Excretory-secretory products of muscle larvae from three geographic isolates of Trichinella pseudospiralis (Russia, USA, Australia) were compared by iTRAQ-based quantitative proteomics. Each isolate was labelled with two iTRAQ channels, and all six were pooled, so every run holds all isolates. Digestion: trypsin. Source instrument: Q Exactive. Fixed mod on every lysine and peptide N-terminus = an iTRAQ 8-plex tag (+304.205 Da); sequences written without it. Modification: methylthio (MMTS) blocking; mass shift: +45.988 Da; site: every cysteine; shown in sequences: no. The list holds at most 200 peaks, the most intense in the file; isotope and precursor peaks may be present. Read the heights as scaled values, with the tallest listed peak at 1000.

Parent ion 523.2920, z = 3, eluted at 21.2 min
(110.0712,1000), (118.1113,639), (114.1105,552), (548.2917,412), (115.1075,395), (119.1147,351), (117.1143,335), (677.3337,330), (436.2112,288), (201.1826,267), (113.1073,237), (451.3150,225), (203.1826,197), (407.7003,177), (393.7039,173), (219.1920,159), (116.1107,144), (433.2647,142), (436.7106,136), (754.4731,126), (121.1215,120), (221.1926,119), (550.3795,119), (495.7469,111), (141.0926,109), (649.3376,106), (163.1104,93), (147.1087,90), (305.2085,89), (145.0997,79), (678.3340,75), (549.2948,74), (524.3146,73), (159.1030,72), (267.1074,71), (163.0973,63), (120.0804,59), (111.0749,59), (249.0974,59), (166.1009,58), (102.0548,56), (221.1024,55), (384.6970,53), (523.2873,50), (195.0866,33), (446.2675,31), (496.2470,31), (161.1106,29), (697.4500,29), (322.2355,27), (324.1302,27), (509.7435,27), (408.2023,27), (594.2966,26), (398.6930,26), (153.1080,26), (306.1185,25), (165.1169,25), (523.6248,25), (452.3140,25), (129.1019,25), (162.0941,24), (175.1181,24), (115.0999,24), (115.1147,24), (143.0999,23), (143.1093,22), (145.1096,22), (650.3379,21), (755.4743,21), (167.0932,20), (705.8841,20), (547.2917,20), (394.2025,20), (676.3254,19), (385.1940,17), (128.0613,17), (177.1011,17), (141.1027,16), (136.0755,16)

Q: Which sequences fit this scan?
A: QDEHGFVK
Estimated confidence: high
Runners-up: n/a

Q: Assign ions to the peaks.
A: 110.0712: Imm-H, 118.1113: reporter, 114.1105: reporter, 548.2917: b2, 115.1075: reporter, 119.1147: reporter, 117.1143: reporter, 677.3337: b3, 436.2112: b5²⁺, 113.1073: reporter, 451.3150: y1, 407.7003: b4²⁺, 116.1107: reporter, 433.2647: b1, 436.7106: b5²⁺ M+1, 754.4731: y4, 121.1215: reporter, 550.3795: y2, 649.3376: a3, 305.2085: intact tag, 678.3340: b3 M+1, 549.2948: b2 M+1, 267.1074: int(EH), 111.0749: Imm-H M+1, 249.0974: int(EH-H2O), 102.0548: Imm-E, 523.2873: p³⁺, 195.0866: int(HG), 446.2675: y5²⁺, 697.4500: y3, 324.1302: int(EHG), 509.7435: b6²⁺, 408.2023: b4²⁺ M+1, 398.6930: b4-H2O²⁺, 306.1185: int(EHG-H2O), 523.6248: p³⁺ M+1, 452.3140: y1 M+1, 115.1147: reporter, 650.3379: a3 M+1, 755.4743: y4 M+1, 167.0932: int(HG-CO)

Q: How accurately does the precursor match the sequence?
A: The calculated m/z is 523.2945, so the error is -4.7 ppm.

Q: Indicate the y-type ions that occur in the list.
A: y1, y2, y3, y4 and y5.

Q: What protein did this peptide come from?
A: Alpha-crystallin B chain (Cryab, A0A0V1G1W0), residues 102 to 109; it is shared, with other genes numbering 2.